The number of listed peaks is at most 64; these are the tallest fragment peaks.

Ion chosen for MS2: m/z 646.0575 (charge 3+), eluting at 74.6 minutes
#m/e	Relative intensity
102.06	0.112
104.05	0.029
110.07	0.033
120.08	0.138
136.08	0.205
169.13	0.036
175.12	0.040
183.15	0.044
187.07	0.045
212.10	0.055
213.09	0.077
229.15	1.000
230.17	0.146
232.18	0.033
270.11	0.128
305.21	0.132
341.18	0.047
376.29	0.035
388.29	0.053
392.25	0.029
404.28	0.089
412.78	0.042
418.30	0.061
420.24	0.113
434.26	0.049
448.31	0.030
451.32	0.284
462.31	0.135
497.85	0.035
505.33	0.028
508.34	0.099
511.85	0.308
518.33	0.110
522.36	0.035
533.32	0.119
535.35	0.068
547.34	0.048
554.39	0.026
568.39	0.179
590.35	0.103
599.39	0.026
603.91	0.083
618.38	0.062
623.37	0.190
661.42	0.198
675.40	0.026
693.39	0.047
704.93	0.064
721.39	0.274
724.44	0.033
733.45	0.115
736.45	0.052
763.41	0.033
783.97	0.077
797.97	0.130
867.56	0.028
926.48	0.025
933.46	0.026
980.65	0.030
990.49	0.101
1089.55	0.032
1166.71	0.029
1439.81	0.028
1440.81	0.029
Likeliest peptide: (tmtpro)-SK(tmtpro)VVIADSGELPL - 99%
Error: -1.6 ppm
Intensity explained: 42%
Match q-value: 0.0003
Explained peaks: 229.15 -> y2; 392.25 -> b1; 412.78 -> b2^2; 462.31 -> b3^2; 511.85 -> b4^2; 568.39 -> b5^2; 603.91 -> b6^2; 661.42 -> b7^2; 704.93 -> b8^2; 733.45 -> b9^2; 797.97 -> b10^2; 724.44 -> b9-18^2; 102.06 -> imm(E); 305.21 -> cleaved tag

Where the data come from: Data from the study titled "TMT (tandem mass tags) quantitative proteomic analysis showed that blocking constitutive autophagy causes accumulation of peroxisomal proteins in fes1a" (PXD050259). Derived from Arabidopsis thaliana. Recorded for this sample: material: seedlings; medium: MS solid medium. Cleavage enzyme: trypsin. Run on Q Exactive HF, fragmented with HCD.